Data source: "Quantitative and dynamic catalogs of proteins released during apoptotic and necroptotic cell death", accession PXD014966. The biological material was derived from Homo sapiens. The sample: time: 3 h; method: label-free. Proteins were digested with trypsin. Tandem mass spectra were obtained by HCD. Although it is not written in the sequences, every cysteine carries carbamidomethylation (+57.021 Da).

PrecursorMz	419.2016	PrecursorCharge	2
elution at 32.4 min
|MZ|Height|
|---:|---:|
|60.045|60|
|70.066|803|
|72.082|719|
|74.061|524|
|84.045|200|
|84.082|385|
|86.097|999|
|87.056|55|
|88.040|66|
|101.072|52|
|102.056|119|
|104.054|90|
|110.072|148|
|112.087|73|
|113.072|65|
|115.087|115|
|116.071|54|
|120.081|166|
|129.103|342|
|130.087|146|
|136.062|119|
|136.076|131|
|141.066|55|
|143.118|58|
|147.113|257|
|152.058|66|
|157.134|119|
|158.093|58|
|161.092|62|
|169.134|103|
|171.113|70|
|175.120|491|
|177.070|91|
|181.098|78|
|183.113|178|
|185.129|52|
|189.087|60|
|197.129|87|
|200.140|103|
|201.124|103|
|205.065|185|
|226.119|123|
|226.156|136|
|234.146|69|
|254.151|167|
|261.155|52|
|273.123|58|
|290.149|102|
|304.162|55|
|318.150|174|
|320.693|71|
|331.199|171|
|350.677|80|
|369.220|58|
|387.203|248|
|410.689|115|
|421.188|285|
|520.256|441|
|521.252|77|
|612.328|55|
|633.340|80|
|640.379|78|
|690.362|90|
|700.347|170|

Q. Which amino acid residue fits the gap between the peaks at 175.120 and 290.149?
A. Observed difference: 115.029. Matching residue: aspartate (D). Residue mass: 115.027.

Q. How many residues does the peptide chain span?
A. Its length is 7 residues.

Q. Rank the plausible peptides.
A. M(ox)GLVMDR (confidence 99%)

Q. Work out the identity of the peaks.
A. 175.12 is y1, 290.15 is y2, 421.19 is y3, 520.26 is y4, 633.34 is y5, 690.36 is y6, 205.07 is b2, 318.15 is b3, 158.09 is y1-NH3, 273.12 is y2-NH3, 141.07 is b2-CH4SO, 254.15 is b3-CH4SO, 177.07 is a2, 387.20 is p-CH4SO++, 410.69 is p-NH3++, 72.08 is immonium V, 86.10 is immonium L/I, 88.04 is immonium D, 104.05 is immonium M, 112.09 is immonium R-NH3